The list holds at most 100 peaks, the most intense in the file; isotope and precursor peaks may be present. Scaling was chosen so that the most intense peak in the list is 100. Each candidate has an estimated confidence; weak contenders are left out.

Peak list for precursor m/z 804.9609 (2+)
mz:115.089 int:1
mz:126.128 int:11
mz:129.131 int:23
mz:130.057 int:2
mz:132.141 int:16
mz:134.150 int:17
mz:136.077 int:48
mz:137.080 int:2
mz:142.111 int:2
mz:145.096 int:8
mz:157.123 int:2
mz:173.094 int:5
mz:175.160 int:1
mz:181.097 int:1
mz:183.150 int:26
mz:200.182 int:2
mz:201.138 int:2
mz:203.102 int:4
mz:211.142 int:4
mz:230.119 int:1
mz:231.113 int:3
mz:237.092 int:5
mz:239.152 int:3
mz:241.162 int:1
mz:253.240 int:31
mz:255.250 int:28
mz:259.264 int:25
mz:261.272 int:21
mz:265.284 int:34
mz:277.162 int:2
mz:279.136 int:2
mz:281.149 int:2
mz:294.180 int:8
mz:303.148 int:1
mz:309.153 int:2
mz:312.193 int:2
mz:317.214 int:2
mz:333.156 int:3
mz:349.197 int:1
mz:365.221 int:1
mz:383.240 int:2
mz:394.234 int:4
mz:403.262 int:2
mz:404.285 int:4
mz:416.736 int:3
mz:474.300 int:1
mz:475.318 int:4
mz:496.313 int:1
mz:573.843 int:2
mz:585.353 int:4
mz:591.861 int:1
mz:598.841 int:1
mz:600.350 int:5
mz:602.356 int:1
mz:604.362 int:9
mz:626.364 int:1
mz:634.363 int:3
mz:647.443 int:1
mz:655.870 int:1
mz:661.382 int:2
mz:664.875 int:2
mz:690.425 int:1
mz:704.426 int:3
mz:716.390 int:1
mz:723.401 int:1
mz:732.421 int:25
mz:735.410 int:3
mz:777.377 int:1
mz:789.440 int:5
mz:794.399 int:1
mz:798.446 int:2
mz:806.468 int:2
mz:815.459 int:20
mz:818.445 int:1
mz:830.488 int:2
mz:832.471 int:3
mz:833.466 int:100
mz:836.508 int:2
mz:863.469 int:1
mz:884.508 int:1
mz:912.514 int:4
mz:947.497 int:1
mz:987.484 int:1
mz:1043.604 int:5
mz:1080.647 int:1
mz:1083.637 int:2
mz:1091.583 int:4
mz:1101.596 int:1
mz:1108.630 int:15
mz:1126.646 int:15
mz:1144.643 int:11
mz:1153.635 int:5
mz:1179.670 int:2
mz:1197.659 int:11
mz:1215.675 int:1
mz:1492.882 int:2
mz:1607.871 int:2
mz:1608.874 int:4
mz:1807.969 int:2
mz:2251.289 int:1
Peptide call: [TMTpro]-VAEQTPLTALYV (confident)
Modified residues: a TMTpro tag on the N-terminus; Calculated monoisotopic mass: 1607.9095 Da; Matched intensity: 54%; Cleavages seen: 9 of 11; Neutral mass: 1607.907 Da
Peak assignments: 833.466 is b5 | 136.077 is imm(Y) | 183.150 is int PL-CO | 732.421 is b4 | 129.131 is tag reporter | 815.459 is b5-H2O | 134.150 is tag reporter | 132.141 is tag reporter | 1126.646 is b8-H2O | 126.128 is tag reporter | 1144.643 is b8 | 604.362 is b3 | 294.180 is int TPL-H2O | 1043.604 is b7 | 211.142 is int PL | 912.514 is b6-H2O | 475.318 is b2 | 394.234 is y3 | 404.285 is b1 | 704.426 is a4 | 661.382 is y6-H2O | 281.149 is y2 | 312.193 is int TPL | 137.080 is imm(Y) 13C | 496.313 is int PLTAL | 1215.675 is b9

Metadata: Sample species: Cricetulus griseus. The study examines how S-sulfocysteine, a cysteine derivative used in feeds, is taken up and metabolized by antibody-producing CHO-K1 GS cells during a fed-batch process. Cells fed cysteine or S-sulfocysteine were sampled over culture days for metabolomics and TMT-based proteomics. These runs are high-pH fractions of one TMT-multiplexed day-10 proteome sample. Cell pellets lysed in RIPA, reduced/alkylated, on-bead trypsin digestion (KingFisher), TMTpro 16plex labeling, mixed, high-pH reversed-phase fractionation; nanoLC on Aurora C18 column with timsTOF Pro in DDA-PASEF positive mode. Sample details: run type: fraction series; strain: CHO-K1 GS; material: cells; extract: tryptic peptides, high pH reversed-phase fraction; fraction: fraction 2. The proteins had been digested by trypsin. Instrument of acquisition: timsTOF Pro.